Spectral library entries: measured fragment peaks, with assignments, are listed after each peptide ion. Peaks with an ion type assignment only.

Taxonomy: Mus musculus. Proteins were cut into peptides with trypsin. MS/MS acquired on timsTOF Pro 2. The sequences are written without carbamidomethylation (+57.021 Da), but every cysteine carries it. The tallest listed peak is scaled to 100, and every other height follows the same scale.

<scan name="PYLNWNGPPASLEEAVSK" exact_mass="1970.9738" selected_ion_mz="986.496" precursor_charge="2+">
<mzs>233.128 261.120 333.216 374.206 443.211 460.254 488.252 646.336 674.334 788.362 828.370 847.920 862.446 977.489 977.979 1030.529 1127.591 1184.620 1298.643 1484.735</mzs>
<intensities>31 28 24 34 39 20 37 27 48 14 18 17 32 15 80 48 74 100 23 14</intensities>
<label>"a2" "b2" "y3" "b3" "LEEA internal" "a4" "b4" "a5" "b5" "b6" "b7-NH3" "y16-NH3++" "y8" "p-H2O++" "p-NH3++" "y10" "y11" "y12" "y13" "y14"</label>
</scan>
Estimated probability: 0.99

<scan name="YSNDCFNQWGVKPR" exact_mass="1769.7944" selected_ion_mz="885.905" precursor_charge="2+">
<mzs>272.170 400.266 462.162 556.353 623.178 640.201 646.319 742.435 752.356 760.852 761.357 804.367 804.874 870.486 876.906 877.391 967.507 984.539 1011.354 1029.365 1114.576 1115.582 1131.609 1198.430 1291.637 1354.533</mzs>
<intensities>73 100 11 61 12 41 63 97 11 38 50 29 42 26 17 85 14 68 15 27 11 11 51 10 52 12</intensities>
<label>"y2" "y3" "b4-H2O" "y5" "b5-NH3" "b5" "y10++" "y6" "y12-NH3++" "y12++" "y12++ isotope" "y13++" "y13++ isotope" "y7" "p-H2O++" "p-NH3++" "y8-NH3" "y8" "b8-H2O" "b8" "y9-NH3" "y9-NH3 isotope" "y9" "b9-NH3" "y10" "b11-NH3"</label>
</scan>
Estimated probability: 0.99

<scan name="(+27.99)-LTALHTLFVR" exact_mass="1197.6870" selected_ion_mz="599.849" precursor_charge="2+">
<mzs>215.138 225.121 251.150 257.157 274.184 296.158 314.168 377.724 386.721 404.227 421.255 427.253 443.266 529.314 534.335 564.314 590.841 635.384 647.344 665.358 754.437 755.427 772.443 778.442 885.533 956.566</mzs>
<intensities>7 6 3 6 4 18 20 15 15 3 7 5 14 3 21 5 14 68 9 10 8 5 100 5 35 14</intensities>
<label>"a2" "b2-H2O" "LH internal" "y2-NH3" "y2" "b3-H2O" "b3" "y6-H2O++" "y6++" "y3-NH3" "y3" "b4" "y7++" "y9++" "y4" "b5" "p-H2O++" "y5" "b6-H2O" "b6" "y6-H2O" "y6-NH3" "y6" "b7" "y7" "y8"</label>
</scan>
Estimated probability: 0.90